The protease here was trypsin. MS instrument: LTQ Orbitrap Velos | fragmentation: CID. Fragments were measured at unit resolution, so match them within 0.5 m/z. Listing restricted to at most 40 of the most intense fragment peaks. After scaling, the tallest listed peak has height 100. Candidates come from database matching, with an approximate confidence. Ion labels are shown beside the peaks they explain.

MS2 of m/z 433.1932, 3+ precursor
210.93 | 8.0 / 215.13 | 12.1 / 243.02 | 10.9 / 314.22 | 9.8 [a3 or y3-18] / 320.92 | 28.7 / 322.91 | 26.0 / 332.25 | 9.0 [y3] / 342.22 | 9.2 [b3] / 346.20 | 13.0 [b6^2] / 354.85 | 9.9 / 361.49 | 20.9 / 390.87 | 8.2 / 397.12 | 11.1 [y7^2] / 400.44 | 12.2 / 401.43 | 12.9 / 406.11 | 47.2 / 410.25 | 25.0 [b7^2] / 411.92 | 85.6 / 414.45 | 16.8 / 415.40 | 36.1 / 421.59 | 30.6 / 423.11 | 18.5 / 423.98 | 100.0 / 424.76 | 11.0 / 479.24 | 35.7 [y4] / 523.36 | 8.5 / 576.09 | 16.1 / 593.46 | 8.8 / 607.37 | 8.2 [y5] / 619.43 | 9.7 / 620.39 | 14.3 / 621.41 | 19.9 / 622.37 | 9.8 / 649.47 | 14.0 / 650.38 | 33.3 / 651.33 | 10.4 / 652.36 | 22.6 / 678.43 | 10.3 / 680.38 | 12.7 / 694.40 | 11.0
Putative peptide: M[Oxidation]GHYADQFQGK [firm, 98%]
Chemical formula: C56H80N16O18S
Calculated mass: 1296.5557 Da
Precursor mass error: +1.6 ppm
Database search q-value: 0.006
Order not shown by the fragments: M1-H3, A5-D6, Q9-K11